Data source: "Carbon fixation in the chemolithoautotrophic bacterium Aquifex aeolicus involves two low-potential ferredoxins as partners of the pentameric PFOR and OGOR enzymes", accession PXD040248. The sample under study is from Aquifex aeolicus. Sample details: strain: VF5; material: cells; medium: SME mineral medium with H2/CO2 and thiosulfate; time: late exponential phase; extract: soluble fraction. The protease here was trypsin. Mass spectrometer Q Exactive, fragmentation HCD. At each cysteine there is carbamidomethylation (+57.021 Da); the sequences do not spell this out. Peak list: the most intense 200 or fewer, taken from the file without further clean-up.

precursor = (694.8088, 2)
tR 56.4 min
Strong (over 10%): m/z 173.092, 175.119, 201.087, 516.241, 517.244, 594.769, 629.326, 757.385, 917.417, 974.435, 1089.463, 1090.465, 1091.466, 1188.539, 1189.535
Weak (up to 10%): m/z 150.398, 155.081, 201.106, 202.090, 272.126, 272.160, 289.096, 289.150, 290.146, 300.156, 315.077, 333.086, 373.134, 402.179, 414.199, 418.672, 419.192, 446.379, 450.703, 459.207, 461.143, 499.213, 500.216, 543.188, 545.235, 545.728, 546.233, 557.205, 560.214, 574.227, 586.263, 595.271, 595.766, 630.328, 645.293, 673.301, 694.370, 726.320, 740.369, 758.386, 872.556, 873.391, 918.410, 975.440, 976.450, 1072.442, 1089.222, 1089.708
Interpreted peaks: y1 +R 175.119 | y2 +D 290.146 | y3 +E 419.192 | y4 +P 516.241 | y5 +L 629.326 | y6 +Q 757.385 | y7 +C 917.417 | y7++ 459.207 | y8 +G 974.435 | y9 +N[Deamidated] 1089.463 | y9++ 545.235 | y10 +V 1188.539 | y10++ 594.769 | b2 +AE 201.087 | b3 +V 300.156 | y4-NH3 499.213 | y7-NH3++ 450.703 | y9-NH3 1072.442 | y10-NH3++ 586.263 | a2 173.092 | a3 272.160 | internal VN[Deamidated]G 272.126 | internal CQ 289.096 | internal N[Deamidated]GC 333.086 | internal CQL 402.179 | internal N[Deamidated]GCQ 461.143 | b2 isotope 202.090 | y4-NH3 isotope 500.216 | y4 isotope 517.244 | y10++ isotope 595.271 | y5 isotope 630.328 | y6 isotope 758.386 | y8 isotope 975.440 | y8 2nd isotope 976.450 | y9 isotope 1090.465 | y9 2nd isotope 1091.466 | y10 isotope 1189.535
Shortlist: {"AEVN[Deamidated]GCQLPEDR": 0.99}
Chemical formula: C55H89N17O23S; Theoretical neutral mass: 1387.6038 Da; Precursor error: -0.5 ppm; Explained intensity: 88%; Cleavages seen: 10 of 11; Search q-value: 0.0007; Protein: Glycine cleavage system H protein 5 (gcvH5, O66720); Residues: 2-13